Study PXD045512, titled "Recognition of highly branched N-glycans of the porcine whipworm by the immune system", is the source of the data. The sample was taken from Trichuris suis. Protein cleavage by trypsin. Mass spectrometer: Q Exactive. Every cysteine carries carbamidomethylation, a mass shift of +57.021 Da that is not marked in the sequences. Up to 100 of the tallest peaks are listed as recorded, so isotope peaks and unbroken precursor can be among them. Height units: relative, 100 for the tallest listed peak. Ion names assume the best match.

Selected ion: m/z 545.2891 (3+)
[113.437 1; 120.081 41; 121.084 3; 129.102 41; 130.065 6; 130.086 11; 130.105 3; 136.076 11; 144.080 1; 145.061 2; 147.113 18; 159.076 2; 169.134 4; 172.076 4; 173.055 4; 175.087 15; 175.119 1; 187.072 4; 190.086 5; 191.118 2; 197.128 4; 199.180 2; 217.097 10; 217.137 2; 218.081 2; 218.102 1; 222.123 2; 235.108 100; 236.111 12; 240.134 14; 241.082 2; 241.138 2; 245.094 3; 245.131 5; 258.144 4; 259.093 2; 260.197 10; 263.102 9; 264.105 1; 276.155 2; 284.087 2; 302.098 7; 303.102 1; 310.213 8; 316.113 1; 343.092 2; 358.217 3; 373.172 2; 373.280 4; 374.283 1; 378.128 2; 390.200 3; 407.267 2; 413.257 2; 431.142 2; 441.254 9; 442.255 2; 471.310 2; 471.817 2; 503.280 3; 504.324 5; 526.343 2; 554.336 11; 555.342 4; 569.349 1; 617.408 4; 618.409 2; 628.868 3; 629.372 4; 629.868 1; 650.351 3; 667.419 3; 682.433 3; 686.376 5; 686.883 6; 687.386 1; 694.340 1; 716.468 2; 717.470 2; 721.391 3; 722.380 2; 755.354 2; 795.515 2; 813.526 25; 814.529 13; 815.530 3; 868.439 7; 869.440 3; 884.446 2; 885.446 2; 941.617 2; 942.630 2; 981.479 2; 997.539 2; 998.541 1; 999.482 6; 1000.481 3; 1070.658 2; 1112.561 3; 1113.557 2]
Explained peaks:
a2: 235.108
y1-H2O: 129.102
imm(F): 120.081
y7: 813.526
y1: 147.113
int. EK-H2O: 240.134
y7 M+1: 814.529
a2 M+1: 236.111
y1-NH3: 130.086
int. PVLML: 554.336
y2: 260.197
int. PVLM: 441.254
b2: 263.102
int. PVL: 310.213
int. DGE: 302.098
y12^2 M+1: 686.883
y12^2: 686.376
y4: 504.324
int. LM: 245.131
y5: 617.408
y3: 373.280
int. DG: 173.055
int. GE: 187.072
int. EK: 258.144
int. PV: 197.128
int. PV-CO: 169.134
int. PVLML M+1: 555.342
y11^2 M+1: 629.372
y7 M+2: 815.530
b2-H2O: 245.094
y11^2: 628.868
y1-H2O M+1: 130.105
int. LML: 358.217
int. PVLMLI: 667.419
imm(F) M+1: 121.084
int. DGEE: 431.142
y6: 716.468
b3: 378.128
y8: 941.617
int. EE: 259.093
y8^2: 471.310
int. PVLM M+1: 442.255
int. LM-CO: 217.137
y7^2: 407.267
int. DGE-H2O: 284.087
y5 M+1: 618.409
int. EE-H2O: 241.082
int. GE-CO: 159.076
int. EK-H2O M+1: 241.138
y9: 1070.658
int. DG-CO: 145.061
y6 M+1: 717.470
b2 M+1: 264.105
y12^2 M+2: 687.386
int. GEE: 316.113
y3 M+1: 374.283
y11^2 M+2: 629.868
int. DGE M+1: 303.102
Best candidate: DFDGEEKPVLMLIK
Match confidence: 99%
Modifications: none
Formula: C74H120N16O23S
Monoisotopic mass: 1632.8433 Da
Mass error: +1.3 ppm
Measured neutral mass: 1632.845 Da